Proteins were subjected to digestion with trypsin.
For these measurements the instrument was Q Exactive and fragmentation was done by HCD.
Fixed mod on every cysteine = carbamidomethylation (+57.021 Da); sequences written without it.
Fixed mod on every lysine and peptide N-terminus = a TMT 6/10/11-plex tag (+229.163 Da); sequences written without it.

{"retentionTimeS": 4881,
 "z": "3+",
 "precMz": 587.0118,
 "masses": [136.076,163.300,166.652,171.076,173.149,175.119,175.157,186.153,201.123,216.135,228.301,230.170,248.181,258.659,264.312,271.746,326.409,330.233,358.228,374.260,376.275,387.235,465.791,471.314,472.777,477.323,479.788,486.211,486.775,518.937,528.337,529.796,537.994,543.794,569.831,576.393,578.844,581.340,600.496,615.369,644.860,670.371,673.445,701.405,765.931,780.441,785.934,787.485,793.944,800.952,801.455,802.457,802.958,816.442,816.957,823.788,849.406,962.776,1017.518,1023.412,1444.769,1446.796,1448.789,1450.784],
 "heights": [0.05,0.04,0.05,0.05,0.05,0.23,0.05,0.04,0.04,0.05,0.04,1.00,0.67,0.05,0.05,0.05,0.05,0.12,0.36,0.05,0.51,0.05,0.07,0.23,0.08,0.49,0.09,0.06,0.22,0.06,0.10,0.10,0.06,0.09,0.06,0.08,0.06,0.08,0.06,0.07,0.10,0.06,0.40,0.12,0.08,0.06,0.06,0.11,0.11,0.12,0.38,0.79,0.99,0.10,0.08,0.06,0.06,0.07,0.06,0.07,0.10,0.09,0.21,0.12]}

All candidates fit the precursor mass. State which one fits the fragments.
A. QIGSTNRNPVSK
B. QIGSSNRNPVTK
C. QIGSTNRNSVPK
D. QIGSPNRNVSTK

B: QIGSSNRNPVTK. Count of matched b and y ions: 8 for A, 14 for B, 8 for C and 8 for D.

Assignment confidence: 0.99
Explained peaks: {"230.170": "intact tag", "330.233": "a1", "358.228": "b1", "376.275": "y1", "471.314": "b2", "477.323": "y2", "486.775": "b7++", "528.337": "b3", "543.794": "b8++", "576.393": "y3", "581.340": "prec-NH3+++", "615.369": "b4", "644.860": "y10++", "673.445": "y4", "701.405": "y11++", "787.485": "y5", "816.442": "b6"}